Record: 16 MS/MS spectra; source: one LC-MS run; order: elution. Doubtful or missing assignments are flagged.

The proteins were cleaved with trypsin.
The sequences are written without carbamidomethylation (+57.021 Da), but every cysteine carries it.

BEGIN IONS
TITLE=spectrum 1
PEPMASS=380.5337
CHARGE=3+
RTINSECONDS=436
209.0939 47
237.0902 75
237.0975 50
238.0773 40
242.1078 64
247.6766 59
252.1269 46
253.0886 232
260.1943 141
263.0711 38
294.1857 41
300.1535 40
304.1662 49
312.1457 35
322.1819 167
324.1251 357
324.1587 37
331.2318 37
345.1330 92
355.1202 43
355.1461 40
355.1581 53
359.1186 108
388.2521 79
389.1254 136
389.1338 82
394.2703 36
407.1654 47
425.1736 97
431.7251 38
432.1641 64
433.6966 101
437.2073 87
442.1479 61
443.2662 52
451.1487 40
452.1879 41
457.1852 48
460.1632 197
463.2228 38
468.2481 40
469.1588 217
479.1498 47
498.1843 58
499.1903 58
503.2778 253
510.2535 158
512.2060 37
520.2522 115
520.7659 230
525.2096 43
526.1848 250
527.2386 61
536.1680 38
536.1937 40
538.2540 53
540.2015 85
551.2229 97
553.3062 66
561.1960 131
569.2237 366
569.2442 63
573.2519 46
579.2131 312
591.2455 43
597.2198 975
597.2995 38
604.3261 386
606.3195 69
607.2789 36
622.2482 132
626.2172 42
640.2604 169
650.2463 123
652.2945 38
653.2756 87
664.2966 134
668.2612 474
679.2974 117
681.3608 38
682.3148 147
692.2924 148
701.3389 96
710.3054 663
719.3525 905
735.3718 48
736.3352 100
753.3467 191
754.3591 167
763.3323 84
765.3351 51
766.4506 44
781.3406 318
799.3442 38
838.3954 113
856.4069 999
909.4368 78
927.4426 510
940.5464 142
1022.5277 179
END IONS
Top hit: VLAHDTDGALK (99%)
Modifications: none; Mass error: -16.6 ppm; Share of listed intensity explained: 35%; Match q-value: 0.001
Marked peaks: 260.19 is y2; 331.23 is y3; 388.25 is y4; 503.28 is y5; 604.33 is y6; 719.35 is y7; 856.41 is y8; 927.44 is y9; 520.77 is y10 2+; 701.34 is y7-H2O; 838.40 is y8-H2O; 909.44 is y9-H2O; 1022.53 is y10-H2O; 322.18 is LAH internal; 324.13 is AHD internal; 389.13 is DTDG internal; 425.17 is AHDT internal; 437.21 is LAHD internal

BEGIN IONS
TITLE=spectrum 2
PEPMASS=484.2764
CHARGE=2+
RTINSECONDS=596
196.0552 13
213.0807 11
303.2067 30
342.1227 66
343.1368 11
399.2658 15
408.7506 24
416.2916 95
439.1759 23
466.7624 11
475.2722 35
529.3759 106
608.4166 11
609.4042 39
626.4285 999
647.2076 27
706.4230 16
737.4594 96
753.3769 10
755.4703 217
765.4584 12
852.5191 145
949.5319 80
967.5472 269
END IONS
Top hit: DPEPIIKR (50%) / DPEPILKR (50%)
Marked peaks under the best match: 303.21 is y2; 416.29 is y3; 529.38 is y4; 626.43 is y5; 755.47 is y6; 852.52 is y7; 213.08 is b2; 342.12 is b3; 439.18 is b4; 399.27 is y3-NH3; 609.40 is y5-NH3; 737.46 is y6-H2O; 475.27 is precursor-H2O 2+; 967.55 is precursor

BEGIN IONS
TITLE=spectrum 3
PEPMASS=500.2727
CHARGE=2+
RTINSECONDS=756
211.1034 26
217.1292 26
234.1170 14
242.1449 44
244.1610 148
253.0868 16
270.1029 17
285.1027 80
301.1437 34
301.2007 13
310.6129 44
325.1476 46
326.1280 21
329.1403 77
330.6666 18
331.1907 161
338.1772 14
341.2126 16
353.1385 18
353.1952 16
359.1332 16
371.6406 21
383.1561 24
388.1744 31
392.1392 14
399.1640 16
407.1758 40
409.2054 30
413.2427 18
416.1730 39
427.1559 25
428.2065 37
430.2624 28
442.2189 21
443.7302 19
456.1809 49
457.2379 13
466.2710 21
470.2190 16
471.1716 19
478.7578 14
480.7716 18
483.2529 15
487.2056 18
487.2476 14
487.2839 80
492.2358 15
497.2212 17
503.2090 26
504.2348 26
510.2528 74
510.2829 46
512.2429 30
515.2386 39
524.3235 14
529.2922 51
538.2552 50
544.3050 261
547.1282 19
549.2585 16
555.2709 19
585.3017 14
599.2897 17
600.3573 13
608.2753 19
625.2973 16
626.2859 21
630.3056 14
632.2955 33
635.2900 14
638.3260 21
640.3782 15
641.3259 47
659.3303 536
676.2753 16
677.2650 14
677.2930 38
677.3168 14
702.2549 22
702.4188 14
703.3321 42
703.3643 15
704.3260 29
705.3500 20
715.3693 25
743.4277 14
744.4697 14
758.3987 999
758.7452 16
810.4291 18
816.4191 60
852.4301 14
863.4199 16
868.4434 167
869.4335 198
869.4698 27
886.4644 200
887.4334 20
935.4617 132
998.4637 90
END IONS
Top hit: IQVDGGVSPK (99%)
Modifications: none; Mass error: -8.8 ppm; Share of listed intensity explained: 53%; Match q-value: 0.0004
Marked peaks: 244.16 is y2; 331.19 is y3; 430.26 is y4; 487.28 is y5; 544.31 is y6; 659.33 is y7; 758.40 is y8; 443.73 is y9 2+; 242.14 is b2; 341.21 is b3; 641.33 is y7-H2O; 868.44 is y9-H2O; 869.43 is y9-NH3; 329.14 is VDGG internal

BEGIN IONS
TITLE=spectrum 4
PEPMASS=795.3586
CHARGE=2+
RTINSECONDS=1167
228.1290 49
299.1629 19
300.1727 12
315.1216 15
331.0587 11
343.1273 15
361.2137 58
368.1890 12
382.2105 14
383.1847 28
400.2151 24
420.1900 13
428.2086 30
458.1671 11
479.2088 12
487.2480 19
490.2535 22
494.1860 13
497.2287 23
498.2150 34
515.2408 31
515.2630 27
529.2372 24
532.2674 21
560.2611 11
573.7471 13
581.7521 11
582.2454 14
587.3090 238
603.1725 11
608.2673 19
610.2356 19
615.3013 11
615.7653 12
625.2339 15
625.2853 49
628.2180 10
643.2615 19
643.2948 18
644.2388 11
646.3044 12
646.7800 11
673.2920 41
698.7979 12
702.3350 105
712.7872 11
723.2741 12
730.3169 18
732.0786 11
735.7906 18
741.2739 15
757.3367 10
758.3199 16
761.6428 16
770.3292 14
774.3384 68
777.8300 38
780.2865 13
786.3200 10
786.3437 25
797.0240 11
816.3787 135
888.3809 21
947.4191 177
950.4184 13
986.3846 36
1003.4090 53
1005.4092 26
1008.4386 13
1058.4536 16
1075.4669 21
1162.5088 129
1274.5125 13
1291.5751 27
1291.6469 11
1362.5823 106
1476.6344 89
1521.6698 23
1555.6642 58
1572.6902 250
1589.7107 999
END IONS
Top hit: INAESQMNDPESVR (99%)
Modifications: none; Mass error: -7.9 ppm; Share of listed intensity explained: 73%; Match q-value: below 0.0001
Marked peaks: 361.21 is y3; 490.25 is y4; 587.31 is y5; 702.34 is y6; 816.38 is y7; 947.42 is y8; 1075.47 is y9; 1162.51 is y10; 581.75 is y10 2+; 1362.58 is y12; 1476.63 is y13; 228.13 is b2; 299.16 is b3; 428.21 is b4; 515.24 is b5; 643.29 is b6; 774.34 is b7; 888.38 is b8; 1003.41 is b9; 1058.45 is y9-NH3; 529.24 is y9-H2O 2+; 1274.51 is y11-NH3; 673.29 is y12-NH3 2+; 730.32 is y13-NH3 2+; 497.23 is b5-H2O; 498.22 is b5-NH3; 625.29 is b6-H2O; 986.38 is b9-NH3; 400.22 is a4; 487.25 is a5; 615.30 is a6; 786.34 is precursor-H2O 2+; 1589.71 is precursor; 458.17 is MNDP internal

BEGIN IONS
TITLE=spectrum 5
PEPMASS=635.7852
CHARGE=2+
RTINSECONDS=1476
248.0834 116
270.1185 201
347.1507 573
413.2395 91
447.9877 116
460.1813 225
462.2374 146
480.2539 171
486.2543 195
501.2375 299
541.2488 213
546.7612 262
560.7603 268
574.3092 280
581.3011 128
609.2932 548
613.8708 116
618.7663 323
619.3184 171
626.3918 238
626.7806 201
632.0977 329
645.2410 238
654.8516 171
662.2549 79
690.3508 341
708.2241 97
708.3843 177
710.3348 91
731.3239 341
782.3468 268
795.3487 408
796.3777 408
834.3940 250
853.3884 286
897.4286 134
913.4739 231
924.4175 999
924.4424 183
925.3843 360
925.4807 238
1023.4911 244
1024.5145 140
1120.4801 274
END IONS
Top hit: AAHVTEWEVND (90%)
Modifications: none; Mass error: -5.3 ppm; Share of listed intensity explained: 35%; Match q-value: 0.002
Marked peaks: 248.08 is y2; 347.15 is y3; 480.25 is b5; 609.29 is b6; 924.42 is b8; 1023.49 is b9; 645.24 is y5-NH3; 462.24 is b5-H2O; 1120.48 is b10-NH3; 560.76 is b10-NH3 2+; 581.30 is a6; 626.78 is precursor-H2O 2+

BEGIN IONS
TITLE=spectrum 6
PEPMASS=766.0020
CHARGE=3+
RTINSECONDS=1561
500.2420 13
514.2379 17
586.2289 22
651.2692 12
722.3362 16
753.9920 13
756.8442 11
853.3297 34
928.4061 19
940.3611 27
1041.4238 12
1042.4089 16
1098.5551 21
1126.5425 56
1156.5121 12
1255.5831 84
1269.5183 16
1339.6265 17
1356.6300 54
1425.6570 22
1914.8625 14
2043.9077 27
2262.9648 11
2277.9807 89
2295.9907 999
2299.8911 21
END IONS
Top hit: DHEGFKVDVVETSSDDCQTK (99%)
Modifications: only the fixed ones; Mass error: -5.2 ppm; Share of listed intensity explained: 89%; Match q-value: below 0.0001
Marked peaks: 651.27 is y5; 853.33 is y7; 940.36 is y8; 1041.42 is y9; 1269.52 is y11; 1914.86 is y17; 2043.91 is y18; 586.23 is b5; 928.41 is b8; 514.24 is b9 2+; 1126.54 is b10; 1255.58 is b11; 1356.63 is b12; 722.34 is b13 2+; 1339.63 is b12-NH3; 1425.66 is b13-H2O; 756.84 is b14-H2O 2+; 1098.56 is a10; 2295.99 is precursor

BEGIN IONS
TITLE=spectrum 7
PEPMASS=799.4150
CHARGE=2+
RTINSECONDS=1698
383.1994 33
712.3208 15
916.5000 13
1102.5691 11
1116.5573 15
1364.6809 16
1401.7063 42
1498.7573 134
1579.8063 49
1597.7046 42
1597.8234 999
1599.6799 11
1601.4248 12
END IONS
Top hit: VPWVDDNGKVQVNK (90%)
Modifications: none; Mass error: -6.6 ppm; Share of listed intensity explained: 87%; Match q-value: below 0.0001
Marked peaks: 1116.56 is y10; 1401.71 is y12; 1498.76 is y13; 712.32 is b6; 1597.82 is precursor

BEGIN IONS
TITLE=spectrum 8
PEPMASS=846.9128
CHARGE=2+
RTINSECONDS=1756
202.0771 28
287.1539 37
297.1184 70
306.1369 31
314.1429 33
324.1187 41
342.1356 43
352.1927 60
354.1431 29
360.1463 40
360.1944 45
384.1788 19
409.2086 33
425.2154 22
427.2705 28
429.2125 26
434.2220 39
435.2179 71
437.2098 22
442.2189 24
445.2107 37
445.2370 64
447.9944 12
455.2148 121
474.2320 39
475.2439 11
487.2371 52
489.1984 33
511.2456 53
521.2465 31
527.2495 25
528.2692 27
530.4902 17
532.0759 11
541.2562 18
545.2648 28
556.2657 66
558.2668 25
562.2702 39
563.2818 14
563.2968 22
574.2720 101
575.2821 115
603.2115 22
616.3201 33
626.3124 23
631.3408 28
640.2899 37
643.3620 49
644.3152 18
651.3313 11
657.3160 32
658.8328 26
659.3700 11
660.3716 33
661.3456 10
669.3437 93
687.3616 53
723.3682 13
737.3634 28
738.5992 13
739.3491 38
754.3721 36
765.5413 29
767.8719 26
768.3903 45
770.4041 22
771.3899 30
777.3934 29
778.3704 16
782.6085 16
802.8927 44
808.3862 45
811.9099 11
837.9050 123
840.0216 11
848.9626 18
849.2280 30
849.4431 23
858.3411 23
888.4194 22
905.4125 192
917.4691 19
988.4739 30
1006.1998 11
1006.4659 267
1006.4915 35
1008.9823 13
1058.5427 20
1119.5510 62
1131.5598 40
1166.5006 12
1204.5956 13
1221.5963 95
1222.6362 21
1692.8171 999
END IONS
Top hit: ASGGSITLTEDVQEGTK (99%)
Modifications: none; Mass error: -6.1 ppm; Share of listed intensity explained: 53%; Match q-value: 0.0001
Marked peaks: 434.22 is y4; 562.27 is y5; 661.35 is y6; 905.41 is y8; 1006.47 is y9; 1119.55 is y10; 767.87 is y15 2+; 360.15 is b5; 574.27 is b7; 687.36 is b8; 917.47 is b10; 1131.56 is b12; 545.26 is y5-NH3; 644.32 is y6-NH3; 988.47 is y9-H2O; 658.83 is y12-NH3 2+; 802.89 is y16-NH3 2+; 342.14 is b5-H2O; 455.21 is b6-H2O; 556.27 is b7-H2O; 669.34 is b8-H2O; 770.40 is b9-H2O; 659.37 is a8; 837.91 is precursor-H2O 2+; 1692.82 is precursor

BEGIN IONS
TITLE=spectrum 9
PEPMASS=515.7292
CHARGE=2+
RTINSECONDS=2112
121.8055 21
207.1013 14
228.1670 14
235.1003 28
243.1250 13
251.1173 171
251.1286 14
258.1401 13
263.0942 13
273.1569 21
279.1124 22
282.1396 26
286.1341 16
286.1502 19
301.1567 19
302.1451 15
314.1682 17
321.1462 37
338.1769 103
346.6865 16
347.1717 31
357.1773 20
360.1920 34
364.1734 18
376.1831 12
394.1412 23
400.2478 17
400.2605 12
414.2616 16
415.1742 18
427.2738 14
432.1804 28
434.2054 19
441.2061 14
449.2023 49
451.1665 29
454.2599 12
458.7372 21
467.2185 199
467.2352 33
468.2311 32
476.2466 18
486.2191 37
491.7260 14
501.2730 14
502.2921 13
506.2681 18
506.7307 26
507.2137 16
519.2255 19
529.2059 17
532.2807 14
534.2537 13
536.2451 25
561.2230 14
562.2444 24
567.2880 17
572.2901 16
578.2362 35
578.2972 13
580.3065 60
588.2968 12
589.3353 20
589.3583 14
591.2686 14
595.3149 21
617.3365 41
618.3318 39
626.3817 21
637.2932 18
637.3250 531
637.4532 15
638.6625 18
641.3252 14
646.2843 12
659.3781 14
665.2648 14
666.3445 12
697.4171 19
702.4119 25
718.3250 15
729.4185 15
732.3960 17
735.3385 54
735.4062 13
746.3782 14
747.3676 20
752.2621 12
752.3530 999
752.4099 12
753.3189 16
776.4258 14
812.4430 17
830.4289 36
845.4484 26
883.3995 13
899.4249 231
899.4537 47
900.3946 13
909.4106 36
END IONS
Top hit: MFDGIEYR (99%)
Modifications: none; Mass error: -14.7 ppm; Share of listed intensity explained: 60%; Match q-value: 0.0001
Marked peaks: 338.18 is y2; 467.22 is y3; 580.31 is y4; 637.33 is y5; 752.35 is y6; 899.42 is y7; 279.11 is b2; 394.14 is b3; 451.17 is b4; 282.14 is y4-NH3 2+; 735.34 is y6-NH3; 441.21 is y7-H2O 2+; 251.12 is a2; 506.73 is precursor-H2O 2+; 507.21 is precursor-NH3 2+

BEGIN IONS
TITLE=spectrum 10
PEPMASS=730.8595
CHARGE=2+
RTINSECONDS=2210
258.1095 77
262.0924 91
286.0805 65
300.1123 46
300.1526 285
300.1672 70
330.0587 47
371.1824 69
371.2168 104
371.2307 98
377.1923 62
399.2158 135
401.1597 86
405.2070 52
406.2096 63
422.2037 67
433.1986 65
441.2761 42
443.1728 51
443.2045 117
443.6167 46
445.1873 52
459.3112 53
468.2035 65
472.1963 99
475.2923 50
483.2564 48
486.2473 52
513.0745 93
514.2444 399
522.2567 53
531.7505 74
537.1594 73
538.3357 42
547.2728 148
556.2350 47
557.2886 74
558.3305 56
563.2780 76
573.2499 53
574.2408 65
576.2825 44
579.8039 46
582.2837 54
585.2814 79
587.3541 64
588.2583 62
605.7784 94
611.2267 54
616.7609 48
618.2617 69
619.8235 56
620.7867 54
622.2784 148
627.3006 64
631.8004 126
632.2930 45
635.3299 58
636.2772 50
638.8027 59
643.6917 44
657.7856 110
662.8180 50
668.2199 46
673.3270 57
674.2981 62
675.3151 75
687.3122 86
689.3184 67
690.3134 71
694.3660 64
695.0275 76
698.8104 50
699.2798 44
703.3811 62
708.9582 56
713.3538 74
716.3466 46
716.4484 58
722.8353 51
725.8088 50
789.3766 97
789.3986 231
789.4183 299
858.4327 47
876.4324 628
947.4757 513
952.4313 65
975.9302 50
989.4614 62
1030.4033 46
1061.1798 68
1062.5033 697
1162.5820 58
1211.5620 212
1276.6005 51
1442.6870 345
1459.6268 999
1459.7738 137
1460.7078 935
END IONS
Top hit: ALDVDASSDEAIVR (99%)
Modifications: none; Mass error: -7.5 ppm; Share of listed intensity explained: 37%; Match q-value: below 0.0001
Marked peaks: 587.35 is y5; 789.42 is y7; 876.43 is y8; 947.48 is y9; 1062.50 is y10; 531.75 is y10 2+; 1276.60 is y12; 638.80 is y12 2+; 300.15 is b3; 514.24 is b5; 585.28 is b6; 441.28 is y4-NH3; 858.43 is y8-H2O; 557.29 is a6; 1460.71 is precursor

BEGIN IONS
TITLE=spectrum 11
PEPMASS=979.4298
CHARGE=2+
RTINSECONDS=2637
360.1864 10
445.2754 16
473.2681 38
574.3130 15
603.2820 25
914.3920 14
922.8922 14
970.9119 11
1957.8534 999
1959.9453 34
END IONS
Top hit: LPYVTCDEETFNDQAR (90%)
Modifications: only the fixed ones; Mass error: -3.7 ppm; Share of listed intensity explained: 95%; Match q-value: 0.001
Marked peaks: 603.28 is y5; 922.89 is y15 2+; 473.27 is b4; 574.31 is b5; 914.39 is y15-NH3 2+; 970.91 is precursor-NH3 2+; 1957.85 is precursor

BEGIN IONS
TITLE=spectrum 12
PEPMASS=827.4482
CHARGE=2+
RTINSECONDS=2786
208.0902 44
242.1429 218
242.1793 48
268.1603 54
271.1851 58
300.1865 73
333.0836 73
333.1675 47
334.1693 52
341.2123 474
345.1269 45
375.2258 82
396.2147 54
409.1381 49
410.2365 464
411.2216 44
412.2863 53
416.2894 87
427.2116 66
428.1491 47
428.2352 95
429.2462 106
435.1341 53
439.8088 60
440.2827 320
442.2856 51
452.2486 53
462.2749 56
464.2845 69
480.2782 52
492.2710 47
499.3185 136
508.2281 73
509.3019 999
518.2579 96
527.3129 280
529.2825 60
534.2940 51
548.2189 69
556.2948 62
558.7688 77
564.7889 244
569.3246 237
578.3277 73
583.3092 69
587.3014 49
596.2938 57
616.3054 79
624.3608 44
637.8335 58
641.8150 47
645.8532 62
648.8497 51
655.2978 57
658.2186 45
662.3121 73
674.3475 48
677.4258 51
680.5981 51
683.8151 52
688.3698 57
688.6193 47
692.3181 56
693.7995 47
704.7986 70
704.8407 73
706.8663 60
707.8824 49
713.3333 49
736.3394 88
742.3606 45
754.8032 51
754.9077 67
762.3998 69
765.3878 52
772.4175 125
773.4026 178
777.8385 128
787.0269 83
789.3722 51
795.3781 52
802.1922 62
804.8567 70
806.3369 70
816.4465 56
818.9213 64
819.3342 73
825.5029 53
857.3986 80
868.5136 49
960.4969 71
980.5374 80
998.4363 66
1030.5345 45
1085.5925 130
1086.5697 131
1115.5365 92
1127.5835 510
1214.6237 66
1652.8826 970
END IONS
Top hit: IQVSVPAGIDNGQSIR (90%)
Modifications: none; Mass error: -1.7 ppm; Share of listed intensity explained: 29%; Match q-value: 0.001
Marked peaks: 375.23 is y3; 674.35 is y6; 789.37 is y7; 706.87 is y14 2+; 242.14 is b2; 341.21 is b3; 527.31 is b5; 624.36 is b6; 980.54 is b10; 410.24 is b4-H2O; 411.22 is b4-NH3; 509.30 is b5-H2O; 499.32 is a5; 818.92 is precursor-NH3 2+; 268.16 is VPA internal

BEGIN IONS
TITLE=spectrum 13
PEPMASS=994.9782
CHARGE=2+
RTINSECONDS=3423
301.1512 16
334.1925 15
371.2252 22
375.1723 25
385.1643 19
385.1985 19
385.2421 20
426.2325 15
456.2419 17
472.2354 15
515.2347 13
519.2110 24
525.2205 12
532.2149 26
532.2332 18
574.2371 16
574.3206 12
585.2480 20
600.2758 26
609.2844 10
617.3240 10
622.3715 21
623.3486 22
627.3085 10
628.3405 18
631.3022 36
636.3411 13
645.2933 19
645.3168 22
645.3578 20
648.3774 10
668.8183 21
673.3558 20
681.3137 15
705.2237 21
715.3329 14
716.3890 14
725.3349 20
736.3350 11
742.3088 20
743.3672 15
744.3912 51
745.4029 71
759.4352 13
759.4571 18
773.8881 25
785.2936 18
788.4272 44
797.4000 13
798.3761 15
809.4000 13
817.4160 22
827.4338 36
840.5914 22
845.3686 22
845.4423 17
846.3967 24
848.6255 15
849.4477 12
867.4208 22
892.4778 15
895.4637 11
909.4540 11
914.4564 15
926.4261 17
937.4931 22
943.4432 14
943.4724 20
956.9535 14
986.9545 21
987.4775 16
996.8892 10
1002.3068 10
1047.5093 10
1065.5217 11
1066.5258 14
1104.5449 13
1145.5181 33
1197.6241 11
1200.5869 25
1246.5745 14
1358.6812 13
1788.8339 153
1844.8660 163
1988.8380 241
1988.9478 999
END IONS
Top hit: VTGPEFITGYQAGTDSFAK (90%)
Modifications: none; Mass error: -5.5 ppm; Share of listed intensity explained: 44%; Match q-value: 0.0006
Marked peaks: 725.33 is y7; 1358.68 is y13; 1788.83 is y17; 631.30 is b6; 744.39 is b7; 845.44 is b8; 1065.52 is b10; 827.43 is b8-H2O; 1047.51 is b10-H2O; 1988.95 is precursor; 1066.53 is b10 isotope

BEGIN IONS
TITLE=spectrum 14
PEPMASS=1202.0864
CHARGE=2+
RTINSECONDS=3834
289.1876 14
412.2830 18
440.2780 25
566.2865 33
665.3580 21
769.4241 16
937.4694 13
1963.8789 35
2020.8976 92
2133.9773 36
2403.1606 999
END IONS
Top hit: IGVIGPMTGDYAQYGTNVYNAAK (90%)
Modifications: none; Mass error: +0.2 ppm; Share of listed intensity explained: 97%; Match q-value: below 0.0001
Marked peaks: 289.19 is y3; 566.29 is y5; 665.36 is y6; 937.47 is y9; 1963.88 is y18; 2020.90 is y19; 2133.98 is y20; 769.42 is b8; 2403.16 is precursor

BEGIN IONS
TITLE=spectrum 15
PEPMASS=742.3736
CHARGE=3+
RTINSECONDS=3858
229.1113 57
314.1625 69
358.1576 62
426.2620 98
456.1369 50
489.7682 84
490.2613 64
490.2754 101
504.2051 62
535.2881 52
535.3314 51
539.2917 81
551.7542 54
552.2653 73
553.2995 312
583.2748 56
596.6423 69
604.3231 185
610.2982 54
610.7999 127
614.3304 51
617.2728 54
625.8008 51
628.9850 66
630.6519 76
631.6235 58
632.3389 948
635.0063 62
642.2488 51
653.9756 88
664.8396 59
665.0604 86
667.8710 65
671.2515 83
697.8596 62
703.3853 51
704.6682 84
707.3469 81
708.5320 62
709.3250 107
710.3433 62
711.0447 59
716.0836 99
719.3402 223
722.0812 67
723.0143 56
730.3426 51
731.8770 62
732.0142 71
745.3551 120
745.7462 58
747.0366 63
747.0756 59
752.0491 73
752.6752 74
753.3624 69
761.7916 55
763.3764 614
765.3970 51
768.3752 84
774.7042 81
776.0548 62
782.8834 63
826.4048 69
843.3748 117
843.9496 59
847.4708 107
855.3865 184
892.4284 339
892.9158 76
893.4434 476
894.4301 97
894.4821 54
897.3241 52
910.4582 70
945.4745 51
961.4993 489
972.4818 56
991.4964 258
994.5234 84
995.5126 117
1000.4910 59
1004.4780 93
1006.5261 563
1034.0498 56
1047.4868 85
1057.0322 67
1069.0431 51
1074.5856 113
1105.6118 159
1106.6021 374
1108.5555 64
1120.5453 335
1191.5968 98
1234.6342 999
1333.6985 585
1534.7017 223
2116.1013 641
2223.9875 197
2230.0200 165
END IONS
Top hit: ALIGAHTNDIVEVEMPSGIMK (90%)
Modifications: none; Mass error: -10.9 ppm; Share of listed intensity explained: 45%; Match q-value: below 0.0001
Marked peaks: 535.29 is y5; 632.34 is y6; 763.38 is y7; 892.43 is y8; 991.50 is y9; 1120.55 is y10; 610.30 is y11 2+; 426.26 is b5; 893.44 is b9; 1006.53 is b10; 1105.61 is b11; 553.30 is b11 2+; 1234.63 is b12; 1333.70 is b13; 731.88 is b14 2+; 614.33 is y6-H2O; 745.36 is y7-H2O; 551.75 is y10-H2O 2+; 552.27 is y10-NH3 2+; 1069.04 is y20-NH3 2+; 358.16 is EVE internal

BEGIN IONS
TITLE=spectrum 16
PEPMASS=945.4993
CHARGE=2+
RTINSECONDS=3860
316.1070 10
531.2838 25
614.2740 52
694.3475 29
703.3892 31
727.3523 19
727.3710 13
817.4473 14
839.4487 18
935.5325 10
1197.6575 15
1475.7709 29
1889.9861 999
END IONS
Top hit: AADEVGALIDKIYVQER (90%)
Modifications: none; Mass error: -2.9 ppm; Share of listed intensity explained: 90%; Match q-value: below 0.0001
Marked peaks: 531.28 is y4; 694.35 is y5; 935.53 is y7; 614.27 is b7; 727.35 is b8; 1889.99 is precursor